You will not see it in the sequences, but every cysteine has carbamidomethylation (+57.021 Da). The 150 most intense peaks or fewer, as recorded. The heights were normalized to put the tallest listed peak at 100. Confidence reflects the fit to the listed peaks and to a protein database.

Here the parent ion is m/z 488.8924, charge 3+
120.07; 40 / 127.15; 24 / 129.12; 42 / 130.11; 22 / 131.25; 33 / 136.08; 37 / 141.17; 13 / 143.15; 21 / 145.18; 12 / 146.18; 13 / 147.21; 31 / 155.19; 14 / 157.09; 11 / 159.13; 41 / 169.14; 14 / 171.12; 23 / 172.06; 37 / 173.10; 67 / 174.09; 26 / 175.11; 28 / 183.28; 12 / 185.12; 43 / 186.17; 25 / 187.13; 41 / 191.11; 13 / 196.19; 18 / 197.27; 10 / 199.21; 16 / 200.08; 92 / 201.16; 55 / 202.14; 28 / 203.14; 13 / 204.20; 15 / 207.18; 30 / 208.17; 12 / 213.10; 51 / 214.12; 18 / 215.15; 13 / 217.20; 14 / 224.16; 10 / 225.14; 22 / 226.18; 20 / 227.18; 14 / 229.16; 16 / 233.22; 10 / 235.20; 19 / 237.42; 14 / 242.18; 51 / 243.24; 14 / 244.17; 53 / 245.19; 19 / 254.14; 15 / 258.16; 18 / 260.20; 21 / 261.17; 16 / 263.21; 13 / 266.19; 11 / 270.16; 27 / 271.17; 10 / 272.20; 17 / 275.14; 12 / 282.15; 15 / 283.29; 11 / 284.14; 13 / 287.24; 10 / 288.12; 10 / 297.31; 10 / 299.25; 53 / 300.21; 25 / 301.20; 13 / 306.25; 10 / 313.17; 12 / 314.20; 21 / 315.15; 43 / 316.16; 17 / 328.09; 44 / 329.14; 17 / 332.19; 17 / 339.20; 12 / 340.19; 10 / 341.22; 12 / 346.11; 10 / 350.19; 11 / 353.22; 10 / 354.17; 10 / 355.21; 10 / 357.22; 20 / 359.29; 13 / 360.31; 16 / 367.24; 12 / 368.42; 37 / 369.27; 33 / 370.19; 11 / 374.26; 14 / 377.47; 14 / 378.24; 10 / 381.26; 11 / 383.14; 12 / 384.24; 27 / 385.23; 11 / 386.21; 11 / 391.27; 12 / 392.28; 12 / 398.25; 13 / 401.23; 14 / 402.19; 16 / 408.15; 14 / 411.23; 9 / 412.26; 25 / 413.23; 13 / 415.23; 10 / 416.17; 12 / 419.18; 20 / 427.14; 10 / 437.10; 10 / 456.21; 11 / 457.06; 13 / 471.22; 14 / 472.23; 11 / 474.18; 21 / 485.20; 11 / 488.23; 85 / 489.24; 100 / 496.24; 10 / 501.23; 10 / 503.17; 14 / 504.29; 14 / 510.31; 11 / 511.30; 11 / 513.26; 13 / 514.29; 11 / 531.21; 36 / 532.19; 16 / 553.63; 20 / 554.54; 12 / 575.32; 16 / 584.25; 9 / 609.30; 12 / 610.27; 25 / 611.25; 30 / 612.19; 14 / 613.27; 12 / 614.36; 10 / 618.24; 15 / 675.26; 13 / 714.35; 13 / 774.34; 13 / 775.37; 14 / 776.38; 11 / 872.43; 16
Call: GDSVSFDEYW[+3.9949]KK, probability 0.80
Precursor neutral mass: 1463.655 Da
What each peak is: 147.21 y1, 275.14 y2, 872.43 y6, 510.31 y7 2+, 173.10 b2, 297.31 b6 2+, 129.12 y1-H2O, 120.07 imm F, 136.08 imm Y

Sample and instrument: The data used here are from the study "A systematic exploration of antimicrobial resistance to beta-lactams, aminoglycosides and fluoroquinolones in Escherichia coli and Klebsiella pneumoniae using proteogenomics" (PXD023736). The sample originates from Escherichia coli. Digestion protease: trypsin. For these measurements the instrument was Orbitrap Fusion Lumos and fragmentation was done by HCD. Fragment masses are of low resolution, good to about 0.5 m/z.